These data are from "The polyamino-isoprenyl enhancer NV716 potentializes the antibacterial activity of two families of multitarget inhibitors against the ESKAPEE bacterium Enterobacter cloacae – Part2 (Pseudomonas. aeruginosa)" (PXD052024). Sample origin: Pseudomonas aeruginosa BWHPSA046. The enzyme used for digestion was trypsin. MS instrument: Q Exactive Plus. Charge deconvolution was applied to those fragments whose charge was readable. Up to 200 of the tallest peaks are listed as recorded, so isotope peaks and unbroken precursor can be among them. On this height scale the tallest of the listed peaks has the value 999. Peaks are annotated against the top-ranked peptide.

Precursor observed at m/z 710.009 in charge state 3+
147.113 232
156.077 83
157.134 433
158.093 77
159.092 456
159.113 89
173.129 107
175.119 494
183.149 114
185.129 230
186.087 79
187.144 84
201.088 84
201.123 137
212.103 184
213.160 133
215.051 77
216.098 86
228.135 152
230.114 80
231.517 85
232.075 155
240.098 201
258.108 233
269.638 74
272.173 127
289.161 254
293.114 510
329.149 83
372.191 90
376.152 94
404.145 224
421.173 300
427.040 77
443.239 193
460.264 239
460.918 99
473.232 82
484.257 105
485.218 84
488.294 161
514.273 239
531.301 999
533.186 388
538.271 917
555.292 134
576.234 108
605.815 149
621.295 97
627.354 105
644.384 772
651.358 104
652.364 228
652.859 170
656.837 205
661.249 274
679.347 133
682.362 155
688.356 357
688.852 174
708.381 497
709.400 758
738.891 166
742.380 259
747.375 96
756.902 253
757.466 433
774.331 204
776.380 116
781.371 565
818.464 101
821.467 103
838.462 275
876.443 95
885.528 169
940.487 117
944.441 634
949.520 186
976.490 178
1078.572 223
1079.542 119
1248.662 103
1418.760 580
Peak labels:
ion	m/z
y4	538.271
y6	708.381
y1	175.119
y9	1078.572
y8	949.520
y13^2	738.891
y12^2	682.362
b2	232.075
y5	651.358
y11	1248.662
y7	821.467
y15-17^2	876.443
y1-17	158.093
y4^2	269.638
Best hit: AC(cam)QEYLDGIEQLGLPHER (0.99)
PTMs: carbamidomethylation on C2
Formula: C91H142N26O31S
Calculated monoisotopic mass: 2127.0055 Da
Matched intensity: 18%
Bonds covered: 11 of 17
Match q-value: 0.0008
Precursor neutral mass: 2127.005 Da
Order taken from the database: A1-C2, Q3-Y5, G8-I9, P15-E17